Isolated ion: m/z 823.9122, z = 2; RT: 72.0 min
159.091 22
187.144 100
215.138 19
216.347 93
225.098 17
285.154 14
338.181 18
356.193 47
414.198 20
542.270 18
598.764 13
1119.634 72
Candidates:
#1 TIQQYDKDIWHSL, 90%
Formula: C75H111N19O23
Calculated monoisotopic mass: 1645.8100 Da
Error: -0.1 ppm
Bonds covered: 3 of 12
From protein: Alpha-1,4 glucan phosphorylase (glgP, A0AAX1K2T9)
Residues: 746-758
Organism: Streptococcus mutans
Neutral mass: 1645.810 Da
Labelled peaks:
159.091 22 Imm-W
187.144 100 a2
215.138 19 b2
216.347 93 ?
225.098 17 HS internal
285.154 14 ?
338.181 18 y3-H2O
356.193 47 y3
414.198 20 ?
542.270 18 y4
598.764 13 ?
1119.634 72 ?

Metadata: Sample origin: Streptococcus mutans serotype C. The sample: material: cytoplasmic membrane; medium: Terleckyj defined medium; genotype: sfp deletion. Protease: trypsin. Instrument of acquisition: Q Exactive HF.